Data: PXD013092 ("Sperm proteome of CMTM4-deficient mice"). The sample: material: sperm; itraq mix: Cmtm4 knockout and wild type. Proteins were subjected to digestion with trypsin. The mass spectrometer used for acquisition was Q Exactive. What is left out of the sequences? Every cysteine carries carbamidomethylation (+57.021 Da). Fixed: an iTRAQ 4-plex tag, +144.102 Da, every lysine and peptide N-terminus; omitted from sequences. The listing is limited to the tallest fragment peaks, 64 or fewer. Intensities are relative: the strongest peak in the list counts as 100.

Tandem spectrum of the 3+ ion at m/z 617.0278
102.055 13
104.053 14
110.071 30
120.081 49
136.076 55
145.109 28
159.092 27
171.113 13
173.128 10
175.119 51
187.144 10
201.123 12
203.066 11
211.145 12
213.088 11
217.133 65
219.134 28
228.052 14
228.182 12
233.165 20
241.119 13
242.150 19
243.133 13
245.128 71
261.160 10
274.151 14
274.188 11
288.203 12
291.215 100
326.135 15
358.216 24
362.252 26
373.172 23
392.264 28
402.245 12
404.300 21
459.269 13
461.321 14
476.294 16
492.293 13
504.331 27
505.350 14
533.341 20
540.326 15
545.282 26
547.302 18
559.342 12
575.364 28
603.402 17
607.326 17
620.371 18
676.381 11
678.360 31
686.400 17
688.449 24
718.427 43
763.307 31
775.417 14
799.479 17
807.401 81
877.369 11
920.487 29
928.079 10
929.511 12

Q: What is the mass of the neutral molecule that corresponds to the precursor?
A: The neutral mass is 1848.062 Da, from (m/z − 1.00728) × 3.

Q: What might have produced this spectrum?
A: FLSDAEIIQLVNAK
How sure: 0.99
Alternatives: none in contention

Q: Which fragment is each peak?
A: 102.06 (Imm-E); 120.08 (Imm-F); 145.11 (tag ion); 274.19 (y1-NH3); 291.22 (y1); 362.25 (y2); 459.27 (y3-NH3); 476.29 (y3); 492.29 (b3); 575.36 (y4); 607.33 (b4); 678.36 (b5); 688.45 (y5); 799.48 (y6-NH3); 807.40 (b6); 920.49 (b7)

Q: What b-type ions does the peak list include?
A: b3, b4, b5, b6 and b7.